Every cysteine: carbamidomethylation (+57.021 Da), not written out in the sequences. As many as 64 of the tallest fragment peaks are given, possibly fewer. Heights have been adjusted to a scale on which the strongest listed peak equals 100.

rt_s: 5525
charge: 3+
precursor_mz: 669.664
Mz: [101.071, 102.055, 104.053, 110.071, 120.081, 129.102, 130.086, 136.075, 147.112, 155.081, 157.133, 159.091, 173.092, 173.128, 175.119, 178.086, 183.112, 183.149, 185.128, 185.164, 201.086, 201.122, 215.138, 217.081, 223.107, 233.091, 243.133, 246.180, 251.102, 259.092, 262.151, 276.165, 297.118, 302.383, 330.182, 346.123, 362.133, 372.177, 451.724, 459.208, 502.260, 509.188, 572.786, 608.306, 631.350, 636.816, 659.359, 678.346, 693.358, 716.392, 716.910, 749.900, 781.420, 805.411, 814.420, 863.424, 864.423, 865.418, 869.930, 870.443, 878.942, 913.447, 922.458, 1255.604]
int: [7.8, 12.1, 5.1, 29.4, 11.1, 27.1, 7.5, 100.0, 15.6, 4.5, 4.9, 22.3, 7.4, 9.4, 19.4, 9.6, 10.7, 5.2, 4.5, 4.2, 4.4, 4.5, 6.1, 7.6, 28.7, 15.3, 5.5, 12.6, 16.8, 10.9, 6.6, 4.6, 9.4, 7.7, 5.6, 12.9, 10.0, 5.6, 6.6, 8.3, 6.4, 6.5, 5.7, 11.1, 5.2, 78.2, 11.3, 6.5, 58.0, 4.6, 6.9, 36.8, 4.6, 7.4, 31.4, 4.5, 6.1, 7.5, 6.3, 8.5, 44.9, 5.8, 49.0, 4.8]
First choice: YSEELIGALEQDEQARR (confidence 99%)
Modified residues: none
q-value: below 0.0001
Measured neutral mass: 2005.970 Da
Order not fixed by the main ion series: L9-E10, Q11-D12, E13-R16
Marked peaks:
136.075  imm. Y
636.816  y11(2+)
693.358  y12(2+)
922.458  y16(2+)
878.942  y15(2+)
749.900  y13(2+)
814.420  y14(2+)
223.107  a2
175.119  y1
251.102  b2
233.091  b2-H2O
346.123  int(SEE)
102.055  imm. E
659.359  y5
608.306  y10(2+)
259.092  int(EE)
362.133  b3-H2O
870.443  y15-H2O(2+) isotope
459.208  int(SEEL)
101.071  imm. Q
217.081  int(SE)
805.411  y14-H2O(2+)
451.724  y7(2+)
509.188  b4
869.930  y15-H2O(2+)
215.138  int(EL-CO)
913.447  y16-H2O(2+)
572.786  y9(2+)
330.182  y5(2+)
372.177  int(EEL)
243.133  int(EL)
157.133  int(AL-CO)
1255.604  y11-NH3
185.128  int(AL)

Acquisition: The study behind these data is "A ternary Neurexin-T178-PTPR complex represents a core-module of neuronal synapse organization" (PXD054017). Organisms in this study: Mus musculus and Rattus norvegicus. Sample conditions: material: brain membrane fraction; treatment: none (input membranes); method: Q Exactive HF-X, HCD top25. The proteins underwent trypsin digestion. The peptide ions were fragmented by HCD.